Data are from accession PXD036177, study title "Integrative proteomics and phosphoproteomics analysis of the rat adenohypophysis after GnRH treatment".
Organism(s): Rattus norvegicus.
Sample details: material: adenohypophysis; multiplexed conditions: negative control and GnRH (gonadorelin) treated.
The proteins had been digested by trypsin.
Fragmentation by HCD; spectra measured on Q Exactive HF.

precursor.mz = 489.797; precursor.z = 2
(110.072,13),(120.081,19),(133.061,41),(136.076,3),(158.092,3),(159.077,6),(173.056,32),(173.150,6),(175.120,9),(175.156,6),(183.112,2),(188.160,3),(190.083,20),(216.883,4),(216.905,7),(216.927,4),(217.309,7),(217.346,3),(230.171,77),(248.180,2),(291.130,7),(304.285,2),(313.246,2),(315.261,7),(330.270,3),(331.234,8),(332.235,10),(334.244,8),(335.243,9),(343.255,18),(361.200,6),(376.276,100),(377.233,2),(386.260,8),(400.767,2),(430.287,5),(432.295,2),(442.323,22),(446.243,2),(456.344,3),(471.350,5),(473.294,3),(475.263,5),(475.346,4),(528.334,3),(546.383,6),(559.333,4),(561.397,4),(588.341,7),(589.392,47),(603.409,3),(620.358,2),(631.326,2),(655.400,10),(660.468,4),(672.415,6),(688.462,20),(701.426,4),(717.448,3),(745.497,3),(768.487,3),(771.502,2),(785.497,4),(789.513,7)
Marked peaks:
133.061	y1
190.083	y2
291.130	y3
343.255	b1
442.323	b2
589.392	b3
688.462	b4
789.513	b5
173.056	y2-17
771.502	b5-18
315.261	a1
561.397	a3
660.468	a4
120.081	F immonium
230.171	whole tag
Top candidate: [TMT6plex]-IVFVTGN
Certainty: 0.98
Other contenders: none close
Molecular formula: C43[13C]4H76N9[15N]O12 | Theoretical neutral mass: 977.5749 Da | Explained intensity: 50% | Protein: Inosine triphosphate pyrophosphatase (Itpa, D3ZW55) | Order not shown by the fragments: none